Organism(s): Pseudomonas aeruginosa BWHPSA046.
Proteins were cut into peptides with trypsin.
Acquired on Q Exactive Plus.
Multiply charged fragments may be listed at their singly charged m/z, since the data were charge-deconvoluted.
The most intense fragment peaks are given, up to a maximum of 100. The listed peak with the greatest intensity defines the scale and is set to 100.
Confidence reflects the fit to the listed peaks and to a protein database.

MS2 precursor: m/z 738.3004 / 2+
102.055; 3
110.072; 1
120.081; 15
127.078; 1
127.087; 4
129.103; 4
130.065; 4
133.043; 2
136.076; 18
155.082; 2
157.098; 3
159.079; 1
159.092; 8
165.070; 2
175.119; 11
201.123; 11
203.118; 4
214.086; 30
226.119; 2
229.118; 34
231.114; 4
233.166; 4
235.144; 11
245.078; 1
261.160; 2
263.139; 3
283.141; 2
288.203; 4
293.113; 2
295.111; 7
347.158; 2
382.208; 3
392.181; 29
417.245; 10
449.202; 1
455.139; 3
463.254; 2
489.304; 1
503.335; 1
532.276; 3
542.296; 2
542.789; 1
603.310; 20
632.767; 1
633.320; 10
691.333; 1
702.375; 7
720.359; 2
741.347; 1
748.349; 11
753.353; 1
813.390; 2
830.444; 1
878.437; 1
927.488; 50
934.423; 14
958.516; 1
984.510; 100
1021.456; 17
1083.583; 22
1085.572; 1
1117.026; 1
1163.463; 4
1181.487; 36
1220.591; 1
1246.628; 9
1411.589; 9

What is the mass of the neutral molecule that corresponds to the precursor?
First m/z − 1.00728, then × 2: 1474.586 Da.

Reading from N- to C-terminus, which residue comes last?
R (arginine).

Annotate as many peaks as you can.
175.119 -> y1 +R | 417.245 -> y3 +IE | 532.276 -> y4 +D | 633.320 -> y5 +T | 748.349 -> y6 +D | 934.423 -> y7 +W | 1021.456 -> y8 +S | 1181.487 -> y9 +C(cam) | 295.111 -> b2 +FM(ox) | 455.139 -> b3 +C(cam) | 231.114 -> b2-CH4SO | 102.055 -> imm(E) | 120.081 -> imm(F) | 133.043 -> imm(C(cam)) | 159.092 -> imm(W)

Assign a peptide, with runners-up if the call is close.
#1 FM(ox)C(cam)SWDTDIER (confidence 0.98)

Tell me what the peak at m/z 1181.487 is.
What appears at m/z 1181.487 is y9, namely the last 9 residues (CSWDTDIER), charge 1+.

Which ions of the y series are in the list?
y1, y3, y4, y5, y6, y7, y8 and y9.

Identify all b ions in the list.
b2 and b3.

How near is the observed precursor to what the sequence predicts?
Compared with the calculated m/z (738.3001), the error amounts to +0.4 ppm.